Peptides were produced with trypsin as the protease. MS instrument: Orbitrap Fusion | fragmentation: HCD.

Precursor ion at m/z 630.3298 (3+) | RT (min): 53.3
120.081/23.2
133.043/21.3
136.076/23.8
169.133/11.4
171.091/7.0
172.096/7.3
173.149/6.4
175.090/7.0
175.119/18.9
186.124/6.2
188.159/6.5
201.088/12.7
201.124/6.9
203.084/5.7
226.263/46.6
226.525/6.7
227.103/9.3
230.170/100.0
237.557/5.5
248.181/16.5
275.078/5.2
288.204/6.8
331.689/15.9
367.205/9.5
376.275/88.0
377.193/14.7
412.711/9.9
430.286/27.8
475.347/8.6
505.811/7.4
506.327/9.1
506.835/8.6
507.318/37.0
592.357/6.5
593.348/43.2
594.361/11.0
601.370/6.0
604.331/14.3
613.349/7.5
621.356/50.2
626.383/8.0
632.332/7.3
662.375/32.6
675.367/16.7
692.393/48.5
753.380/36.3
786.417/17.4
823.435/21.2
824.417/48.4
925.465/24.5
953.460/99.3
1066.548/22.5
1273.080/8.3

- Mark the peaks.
  376.275 is y(1); 507.318 is y(2); 621.356 is y(3); 692.393 is y(4); 823.435 is y(5); 430.286 is b(2); 593.348 is b(3); 753.380 is b(4); 824.417 is b(5); 953.460 is b(6); 1066.548 is b(7); 604.331 is y(3)-NH3; 675.367 is y(4)-NH3; 925.465 is a(6); 175.090 is internal MA-CO; 201.088 is internal AE; 203.084 is internal MA; 133.043 is immonium C(cam); 136.076 is immonium Y; 230.170 is intact tag

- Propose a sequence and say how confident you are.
  [TMT6plex]-SLYC[Carbamidomethyl]AELMANMK[TMT6plex]
Confidence in the match: near certain

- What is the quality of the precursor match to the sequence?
  From the calculated m/z, 630.3294, an error of +0.7 ppm follows.